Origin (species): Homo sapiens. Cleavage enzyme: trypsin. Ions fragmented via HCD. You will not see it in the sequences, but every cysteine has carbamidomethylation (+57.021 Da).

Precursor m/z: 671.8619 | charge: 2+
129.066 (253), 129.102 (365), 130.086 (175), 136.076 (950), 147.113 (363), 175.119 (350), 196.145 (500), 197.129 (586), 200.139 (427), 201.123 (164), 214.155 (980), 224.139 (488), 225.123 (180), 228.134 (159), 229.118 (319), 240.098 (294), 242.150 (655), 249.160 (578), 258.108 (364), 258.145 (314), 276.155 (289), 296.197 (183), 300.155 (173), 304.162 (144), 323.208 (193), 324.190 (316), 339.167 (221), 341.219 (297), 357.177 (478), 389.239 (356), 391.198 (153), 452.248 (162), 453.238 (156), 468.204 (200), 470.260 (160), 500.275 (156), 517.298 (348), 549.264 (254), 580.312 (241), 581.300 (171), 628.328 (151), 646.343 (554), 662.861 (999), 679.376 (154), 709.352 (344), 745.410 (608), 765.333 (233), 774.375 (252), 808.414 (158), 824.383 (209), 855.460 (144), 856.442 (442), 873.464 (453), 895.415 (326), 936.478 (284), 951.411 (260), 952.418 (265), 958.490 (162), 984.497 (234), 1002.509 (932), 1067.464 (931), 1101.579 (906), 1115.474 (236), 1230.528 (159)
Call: QLVEQVEQIQ[Deamidated]K
Probability: 99%
PTMs: deamidation on Q10 | Theoretical neutral mass: 1341.7140 Da | Protein match: Transmembrane emp24 domain-containing protein 9 (TMED9, Q9BVK6) | Observed mass: 1341.709 Da
Marked peaks: [(662.861, "p-H2O++"), (214.155, "a2+"), (1002.509, "y8+"), (1101.579, "y9+"), (242.150, "b2+"), (745.410, "y6+"), (646.343, "y5+"), (224.139, "b2-H2O+"), (357.177, "int(VEQ)"), (873.464, "y7+"), (856.442, "y7-NH3+"), (200.139, "int(QV-CO)"), (129.102, "y1-H2O+"), (258.108, "int(EQ)"), (147.113, "y1+"), (389.239, "y3+"), (517.298, "y4+"), (229.118, "int(VE)"), (324.190, "b3-NH3+"), (258.145, "y2-H2O+"), (341.219, "b3+"), (240.098, "int(EQ-H2O)"), (276.155, "y2+"), (936.478, "b8-H2O+"), (580.312, "b5-H2O+"), (984.497, "y8-H2O+"), (339.167, "int(VEQ-H2O)"), (323.208, "b3-H2O+"), (225.123, "b2-NH3+"), (130.086, "y1-NH3+"), (201.123, "int(VE-CO)"), (452.248, "b4-H2O+"), (470.260, "b4+"), (228.134, "int(QV)"), (808.414, "b7-H2O+"), (453.238, "b4-NH3+"), (500.275, "y4-NH3+"), (679.376, "b6-H2O+"), (628.328, "y5-H2O+"), (855.460, "y7-H2O+")]